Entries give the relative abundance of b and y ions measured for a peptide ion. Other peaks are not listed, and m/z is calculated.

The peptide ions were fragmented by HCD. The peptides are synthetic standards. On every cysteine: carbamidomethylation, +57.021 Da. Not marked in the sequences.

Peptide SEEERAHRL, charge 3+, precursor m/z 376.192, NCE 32
(132.102 4) (y1)
(213.135 3) (y3^2+)
(217.082 14) (b2)
(248.653 3) (y4^2+)
(288.203 13) (y2)
(326.704 19) (y5^2+)
(391.225 41) (y6^2+)
(425.262 16) (y3)
(455.746 100) (y7^2+)
(496.299 23) (y4)
(520.268 50) (y8^2+)

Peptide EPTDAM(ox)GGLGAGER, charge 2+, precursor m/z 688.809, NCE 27
(175.119 7) (y1)
(227.103 2) (b2)
(304.162 3) (y2)
(361.183 20) (y3)
(432.220 14) (y4)
(443.177 2) (b4)
(467.724 6) (y10^2+)
(489.242 51) (y5)
(514.214 3) (b5)
(525.238 4) (y11^2+)
(575.761 11) (y12^2+)
(602.326 13) (y6)
(624.288 16) (y13^2+)
(659.347 21) (y7)
(661.250 2) (b6)
(716.369 100) (y8)
(863.404 49) (y9)
(888.377 2) (b9)
(934.441 22) (y10)
(1049.468 12) (y11)
(1150.516 10) (y12)

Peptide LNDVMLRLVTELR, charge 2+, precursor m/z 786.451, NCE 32
(175.119 29) (y1)
(288.203 86) (y2)
(343.161 14) (b3)
(615.374 100) (y10^2+)
(1284.698 57) (b11)

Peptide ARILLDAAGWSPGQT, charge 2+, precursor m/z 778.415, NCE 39
(120.066 8) (y1)
(228.146 17) (b2)
(248.124 22) (y2)
(305.146 12) (y3)
(341.230 7) (b3)
(377.235 2) (b7^2+)
(402.198 80) (y4)
(454.314 10) (b4)
(489.230 13) (y5)
(534.303 2) (b10^2+)
(567.398 11) (b5)
(682.425 100) (b6)
(753.462 15) (b7)
(824.499 12) (b8)
(881.520 34) (b9)
(1067.600 16) (b10)
(1154.632 24) (b11)
(1308.706 4) (b13)

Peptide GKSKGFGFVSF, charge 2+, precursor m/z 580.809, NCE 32
(166.086 100) (y1)
(186.124 9) (b2)
(253.118 63) (y2)
(273.156 2) (b3)
(352.187 2) (y3)
(401.251 5) (b4)
(405.219 9) (b8^2+)
(454.753 4) (b9^2+)
(458.272 3) (b5)
(498.269 4) (b10^2+)
(605.341 8) (b6)
(662.362 10) (b7)
(809.430 32) (b8)
(908.499 39) (b9)
(975.493 5) (y9)
(995.531 5) (b10)

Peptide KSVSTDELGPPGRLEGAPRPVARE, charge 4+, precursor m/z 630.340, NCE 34
(148.060 11) (y1)
(216.134 7) (b2)
(315.203 4) (b3)
(402.235 1) (b4)
(412.741 2) (y7^2+)
(476.770 22) (y9^2+)
(534.634 5) (y15^3+)
(541.291 1) (y10^2+)
(553.641 8) (y16^3+)
(571.320 8) (y5)
(591.336 20) (y17^3+)
(597.833 3) (y11^2+)
(618.309 2) (b6)
(634.350 24) (y18^3+)
(672.692 12) (y19^3+)
(706.375 21) (y20^3+)
(719.388 2) (b14^2+)
(735.385 69) (y21^3+)
(747.352 2) (b7)
(768.408 50) (y22^3+)
(783.910 2) (b15^2+)
(797.419 100) (y23^3+)
(829.958 3) (y16^2+)
(917.457 1) (b9)

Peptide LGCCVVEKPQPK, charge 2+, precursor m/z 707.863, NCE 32
(147.113 14) (y1)
(171.113 11) (b2)
(244.166 99) (y2)
(331.143 44) (b3)
(372.224 4) (y3)
(469.277 84) (y4)
(491.174 13) (b4)
(542.795 12) (y9^2+)
(590.242 17) (b5)
(597.372 52) (y5)
(622.810 45) (y10^2+)
(651.321 46) (y11^2+)
(689.311 8) (b6)
(726.414 51) (y6)
(818.354 8) (b7)
(825.483 100) (y7)
(924.551 47) (y8)
(946.448 8) (b8)
(1084.582 34) (y9)
(1171.560 17) (b10)
(1244.613 5) (y10)
(1301.634 4) (y11)

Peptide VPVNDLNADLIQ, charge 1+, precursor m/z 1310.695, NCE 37
(147.076 11) (y1)
(197.128 100) (b2)
(260.160 8) (y2)
(296.197 18) (b3)
(410.240 25) (b4)
(525.267 75) (b5)
(638.351 17) (b6)
(752.394 13) (b7)
(823.431 7) (b8)
(938.458 29) (b9)
(1051.542 2) (b10)